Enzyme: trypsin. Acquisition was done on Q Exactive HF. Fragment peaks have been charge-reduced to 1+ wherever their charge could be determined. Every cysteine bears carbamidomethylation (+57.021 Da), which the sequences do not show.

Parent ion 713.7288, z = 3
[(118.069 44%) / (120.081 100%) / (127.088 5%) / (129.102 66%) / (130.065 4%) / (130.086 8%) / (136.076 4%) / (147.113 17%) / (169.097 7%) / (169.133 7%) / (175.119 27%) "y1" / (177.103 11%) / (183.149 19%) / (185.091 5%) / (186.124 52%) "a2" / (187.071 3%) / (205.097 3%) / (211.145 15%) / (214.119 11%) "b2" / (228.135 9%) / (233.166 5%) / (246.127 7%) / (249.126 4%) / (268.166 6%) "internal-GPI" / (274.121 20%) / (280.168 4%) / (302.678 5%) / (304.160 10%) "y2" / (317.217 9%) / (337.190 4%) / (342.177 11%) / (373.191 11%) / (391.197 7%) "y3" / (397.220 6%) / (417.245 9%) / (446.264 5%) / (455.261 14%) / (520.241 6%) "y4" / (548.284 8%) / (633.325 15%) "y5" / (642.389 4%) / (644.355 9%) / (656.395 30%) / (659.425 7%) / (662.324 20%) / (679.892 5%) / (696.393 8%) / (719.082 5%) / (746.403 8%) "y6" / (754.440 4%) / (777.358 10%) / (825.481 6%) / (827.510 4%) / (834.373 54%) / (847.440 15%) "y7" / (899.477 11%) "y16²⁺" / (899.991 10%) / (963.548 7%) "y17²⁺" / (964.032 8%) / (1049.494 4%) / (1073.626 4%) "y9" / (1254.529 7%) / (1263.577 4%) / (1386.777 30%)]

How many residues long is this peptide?
Length: 19 residues.

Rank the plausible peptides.
1. NVKGPIREGDILTLLESER (99%)